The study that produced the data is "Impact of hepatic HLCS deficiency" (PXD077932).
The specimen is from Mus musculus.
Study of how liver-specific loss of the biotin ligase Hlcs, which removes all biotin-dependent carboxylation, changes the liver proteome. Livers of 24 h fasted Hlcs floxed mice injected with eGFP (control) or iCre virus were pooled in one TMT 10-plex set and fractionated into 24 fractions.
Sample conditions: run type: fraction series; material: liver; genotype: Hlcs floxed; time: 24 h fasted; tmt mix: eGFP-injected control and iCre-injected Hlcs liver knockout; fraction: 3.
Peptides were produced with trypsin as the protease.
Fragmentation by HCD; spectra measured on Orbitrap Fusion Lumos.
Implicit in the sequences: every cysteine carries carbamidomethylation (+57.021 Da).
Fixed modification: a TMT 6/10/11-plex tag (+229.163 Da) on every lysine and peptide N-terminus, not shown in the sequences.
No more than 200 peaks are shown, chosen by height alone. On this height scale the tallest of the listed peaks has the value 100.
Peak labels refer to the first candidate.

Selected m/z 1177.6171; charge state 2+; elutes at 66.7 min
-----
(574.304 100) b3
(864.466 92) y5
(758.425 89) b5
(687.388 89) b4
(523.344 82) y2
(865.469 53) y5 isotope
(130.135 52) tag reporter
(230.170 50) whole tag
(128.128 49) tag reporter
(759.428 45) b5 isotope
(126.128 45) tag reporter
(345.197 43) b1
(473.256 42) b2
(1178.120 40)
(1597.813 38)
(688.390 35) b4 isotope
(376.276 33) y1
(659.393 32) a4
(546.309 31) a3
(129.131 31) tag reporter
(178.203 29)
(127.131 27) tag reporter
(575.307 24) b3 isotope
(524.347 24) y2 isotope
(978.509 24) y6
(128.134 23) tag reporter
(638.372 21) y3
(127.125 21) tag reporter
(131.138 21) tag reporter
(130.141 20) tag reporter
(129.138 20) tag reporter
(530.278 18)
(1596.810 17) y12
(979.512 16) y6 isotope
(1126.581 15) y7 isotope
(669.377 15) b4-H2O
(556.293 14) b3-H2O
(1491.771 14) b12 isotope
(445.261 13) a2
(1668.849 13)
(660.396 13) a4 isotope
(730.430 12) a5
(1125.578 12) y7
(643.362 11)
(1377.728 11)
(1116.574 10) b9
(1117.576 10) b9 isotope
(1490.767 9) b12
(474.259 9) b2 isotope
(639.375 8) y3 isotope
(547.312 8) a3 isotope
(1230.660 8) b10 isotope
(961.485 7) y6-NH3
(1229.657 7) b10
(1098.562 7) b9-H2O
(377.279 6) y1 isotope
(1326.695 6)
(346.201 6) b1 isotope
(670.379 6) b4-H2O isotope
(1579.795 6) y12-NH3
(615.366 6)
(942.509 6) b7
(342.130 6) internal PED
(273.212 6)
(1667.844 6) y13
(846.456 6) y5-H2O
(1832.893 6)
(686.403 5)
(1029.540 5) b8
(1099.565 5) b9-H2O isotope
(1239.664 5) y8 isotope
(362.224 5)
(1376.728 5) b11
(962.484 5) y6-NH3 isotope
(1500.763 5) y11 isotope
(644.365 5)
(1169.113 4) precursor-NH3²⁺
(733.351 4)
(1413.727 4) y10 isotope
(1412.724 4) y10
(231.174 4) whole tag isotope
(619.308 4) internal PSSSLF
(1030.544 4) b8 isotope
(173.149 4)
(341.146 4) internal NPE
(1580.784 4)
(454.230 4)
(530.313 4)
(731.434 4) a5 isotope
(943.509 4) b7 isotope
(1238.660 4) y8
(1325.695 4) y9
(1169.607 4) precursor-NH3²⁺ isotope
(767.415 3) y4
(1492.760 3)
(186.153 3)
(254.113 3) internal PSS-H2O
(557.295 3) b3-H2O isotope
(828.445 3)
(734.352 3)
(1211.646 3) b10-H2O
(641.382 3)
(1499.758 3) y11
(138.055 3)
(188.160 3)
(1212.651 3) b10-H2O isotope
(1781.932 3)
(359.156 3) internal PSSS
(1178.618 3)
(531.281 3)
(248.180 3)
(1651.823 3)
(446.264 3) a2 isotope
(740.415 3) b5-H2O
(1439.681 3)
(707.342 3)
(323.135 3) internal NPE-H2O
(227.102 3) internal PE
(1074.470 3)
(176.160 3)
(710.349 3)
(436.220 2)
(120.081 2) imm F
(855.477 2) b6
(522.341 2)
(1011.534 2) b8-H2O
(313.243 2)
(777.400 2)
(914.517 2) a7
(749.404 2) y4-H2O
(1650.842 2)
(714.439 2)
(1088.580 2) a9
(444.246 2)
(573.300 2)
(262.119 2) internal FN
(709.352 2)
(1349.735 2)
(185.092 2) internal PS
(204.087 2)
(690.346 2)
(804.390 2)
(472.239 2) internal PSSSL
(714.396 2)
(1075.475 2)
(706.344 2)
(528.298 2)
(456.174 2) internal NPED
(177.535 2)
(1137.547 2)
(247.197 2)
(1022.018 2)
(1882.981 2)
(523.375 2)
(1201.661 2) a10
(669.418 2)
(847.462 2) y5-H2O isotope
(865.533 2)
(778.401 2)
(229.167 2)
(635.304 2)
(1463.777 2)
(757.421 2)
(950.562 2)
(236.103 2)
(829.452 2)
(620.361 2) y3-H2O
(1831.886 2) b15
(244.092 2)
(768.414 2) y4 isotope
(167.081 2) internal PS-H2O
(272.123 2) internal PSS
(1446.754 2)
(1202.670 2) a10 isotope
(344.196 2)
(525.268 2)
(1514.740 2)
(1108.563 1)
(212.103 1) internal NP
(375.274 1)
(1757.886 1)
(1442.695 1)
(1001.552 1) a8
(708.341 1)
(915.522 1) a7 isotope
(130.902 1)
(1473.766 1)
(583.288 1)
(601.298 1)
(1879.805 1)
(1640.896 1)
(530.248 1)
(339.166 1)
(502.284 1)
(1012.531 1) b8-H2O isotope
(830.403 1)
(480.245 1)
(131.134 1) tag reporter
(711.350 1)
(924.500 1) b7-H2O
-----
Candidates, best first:
* DQTIAPSSSLFNPEDFK | secure, 99%
Modified residues: only the fixed ones | Formula: C100[13C]8H166N22[15N]2O34 | Theoretical neutral mass: 2353.2207 Da | Error: -0.5 ppm | Explained intensity: 82% | Order taken from the database: none